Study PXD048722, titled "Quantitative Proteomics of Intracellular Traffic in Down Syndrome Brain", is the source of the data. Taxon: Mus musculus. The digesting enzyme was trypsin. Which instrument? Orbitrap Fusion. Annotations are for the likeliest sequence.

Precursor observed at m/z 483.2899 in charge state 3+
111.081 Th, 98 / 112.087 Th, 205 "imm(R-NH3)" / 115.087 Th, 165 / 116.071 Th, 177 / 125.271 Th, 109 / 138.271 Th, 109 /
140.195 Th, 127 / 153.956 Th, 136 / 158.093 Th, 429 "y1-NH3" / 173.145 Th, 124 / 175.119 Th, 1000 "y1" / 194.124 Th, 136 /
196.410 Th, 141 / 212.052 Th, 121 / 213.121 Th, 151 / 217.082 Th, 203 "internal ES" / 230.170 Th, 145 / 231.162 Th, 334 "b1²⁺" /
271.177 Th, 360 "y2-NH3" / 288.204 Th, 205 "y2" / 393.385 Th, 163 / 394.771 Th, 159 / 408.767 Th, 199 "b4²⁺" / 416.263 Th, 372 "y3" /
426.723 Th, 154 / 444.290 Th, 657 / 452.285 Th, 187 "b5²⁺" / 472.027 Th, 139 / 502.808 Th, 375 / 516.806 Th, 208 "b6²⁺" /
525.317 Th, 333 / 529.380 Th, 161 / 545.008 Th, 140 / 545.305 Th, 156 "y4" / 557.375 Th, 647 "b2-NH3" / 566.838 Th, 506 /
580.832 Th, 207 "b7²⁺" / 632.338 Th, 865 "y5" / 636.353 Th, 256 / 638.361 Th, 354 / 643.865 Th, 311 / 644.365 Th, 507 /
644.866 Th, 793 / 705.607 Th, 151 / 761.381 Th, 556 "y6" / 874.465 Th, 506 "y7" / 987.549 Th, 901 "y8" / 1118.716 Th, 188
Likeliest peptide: (+304.21)-RLLESEQLR
Chance of being right: 0.99
Alternative assignments: none found
PTMs: a TMTpro tag on the N-terminus; Theoretical neutral mass: 1446.8479 Da; Intensity explained: 52%; Backbone bonds with an ion: 8 of 8; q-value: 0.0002; Taxon: Mus musculus; Observed mass: 1446.848 Da; Order not shown by the fragments: none